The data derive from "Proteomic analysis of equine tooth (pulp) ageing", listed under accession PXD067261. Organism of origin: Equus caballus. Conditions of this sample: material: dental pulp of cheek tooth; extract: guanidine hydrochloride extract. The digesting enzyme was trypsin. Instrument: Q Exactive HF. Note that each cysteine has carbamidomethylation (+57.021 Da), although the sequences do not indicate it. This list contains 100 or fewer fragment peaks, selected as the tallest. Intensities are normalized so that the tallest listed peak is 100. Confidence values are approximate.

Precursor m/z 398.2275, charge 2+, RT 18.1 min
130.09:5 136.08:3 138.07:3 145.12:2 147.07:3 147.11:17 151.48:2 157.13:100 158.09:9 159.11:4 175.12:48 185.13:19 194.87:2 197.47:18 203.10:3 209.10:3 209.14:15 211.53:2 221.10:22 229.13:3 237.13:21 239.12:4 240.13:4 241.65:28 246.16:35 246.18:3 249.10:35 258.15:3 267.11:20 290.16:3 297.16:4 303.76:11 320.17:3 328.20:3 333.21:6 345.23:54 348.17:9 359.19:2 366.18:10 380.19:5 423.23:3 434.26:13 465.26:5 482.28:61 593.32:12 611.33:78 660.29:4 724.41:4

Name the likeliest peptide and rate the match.
ALEHVAR - 99%

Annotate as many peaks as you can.
157.13 [a2] | 158.09 [y1-NH3] | 175.12 [y1] | 185.13 [b2] | 209.14 [int. HV-CO] | 229.13 [y2-NH3] | 237.13 [int. HV] | 239.12 [int. EH-CO] | 241.65 [y4++] | 246.16 [y2] | 249.10 [int. EH-H2O] | 267.11 [int. EH] | 297.16 [y5-H2O++] | 328.20 [y3-NH3] | 345.23 [y3] | 348.17 [int. EHV-H2O] | 366.18 [int. EHV] | 380.19 [int. LEH] | 465.26 [y4-NH3] | 482.28 [y4] | 593.32 [y5-H2O] | 611.33 [y5] | 724.41 [y6]

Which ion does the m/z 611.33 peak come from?
m/z 611.33 represents y5, namely the last 5 residues (EHVAR), charge 1+.

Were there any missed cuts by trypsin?
There are none.

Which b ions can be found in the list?
b2.

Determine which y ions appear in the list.
y1, y2, y3, y4, y5 and y6.